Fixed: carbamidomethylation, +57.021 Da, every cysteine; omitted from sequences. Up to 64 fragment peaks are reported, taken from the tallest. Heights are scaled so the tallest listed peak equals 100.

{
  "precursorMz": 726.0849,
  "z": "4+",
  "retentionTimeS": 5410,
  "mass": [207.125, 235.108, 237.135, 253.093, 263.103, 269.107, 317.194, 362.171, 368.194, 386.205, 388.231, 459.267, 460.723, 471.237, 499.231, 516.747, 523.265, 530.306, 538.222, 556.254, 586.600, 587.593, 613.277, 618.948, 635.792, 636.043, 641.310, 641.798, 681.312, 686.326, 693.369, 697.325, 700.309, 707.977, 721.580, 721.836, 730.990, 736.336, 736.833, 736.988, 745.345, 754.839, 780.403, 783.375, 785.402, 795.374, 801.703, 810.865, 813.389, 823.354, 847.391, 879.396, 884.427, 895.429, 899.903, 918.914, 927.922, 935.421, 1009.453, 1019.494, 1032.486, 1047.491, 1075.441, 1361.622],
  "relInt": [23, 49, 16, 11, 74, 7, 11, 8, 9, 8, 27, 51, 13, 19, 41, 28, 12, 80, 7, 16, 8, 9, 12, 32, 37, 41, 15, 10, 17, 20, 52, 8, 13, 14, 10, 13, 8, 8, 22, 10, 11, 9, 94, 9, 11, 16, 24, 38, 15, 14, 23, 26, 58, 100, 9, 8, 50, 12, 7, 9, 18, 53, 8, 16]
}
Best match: DFVHGGSIAYPHMQGSGGAHDSYAAAAAR (0.99)
Chemical formula: C125H181N39O40S
Calculated mass: 2900.3049 Da
Mass error: +1.9 ppm
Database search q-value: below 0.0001
Protein match: Uncharacterized protein (LtaPh_2719700, A0A640KKQ5)
Protein positions: 144-172
Species: Leishmania tarentolae
Measured neutral mass: 2900.310 Da
Fragment assignments:
y3: 317.19
y4: 388.23
y5: 459.27
y6: 530.31
y7: 693.37
y8: 780.40
y9: 895.43
y10: 1032.49
y10^2: 516.75
y15: 1361.62
y15^2: 681.31
y16^2: 745.35
y17^2: 810.87
y18^2: 879.40
y18^3: 586.60
y19^2: 927.92
y19^3: 618.95
y20^2: 1009.45
y25^3: 801.70
y26^3: 847.39
y26^4: 635.79
y28^4: 697.33
b2: 263.10
b3: 362.17
b4: 499.23
b5: 556.25
b6: 613.28
b7: 700.31
b8: 813.39
b9: 884.43
b10: 1047.49
b12^2: 641.31
b18^2: 899.90
b19^2: 935.42
b21^3: 707.98
b22^3: 736.99
y16-H2O^2: 736.34
y16-NH3^2: 736.83
y19-H2O^2: 918.91
b8-H2O: 795.37
a2: 235.11
a4: 471.24
a10: 1019.49
precursor-H2O^4: 721.58
internal VH: 237.14
internal HD: 253.09
internal HM: 269.11
y26^4+i: 636.04
precursor-H2O^4+i: 721.84

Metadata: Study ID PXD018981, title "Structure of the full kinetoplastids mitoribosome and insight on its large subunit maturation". Species listed for the study: Leishmania tarentolae and Trypanosoma cruzi cruzi. Proteolysis was carried out with trypsin. Acquisition instrument: Q Exactive.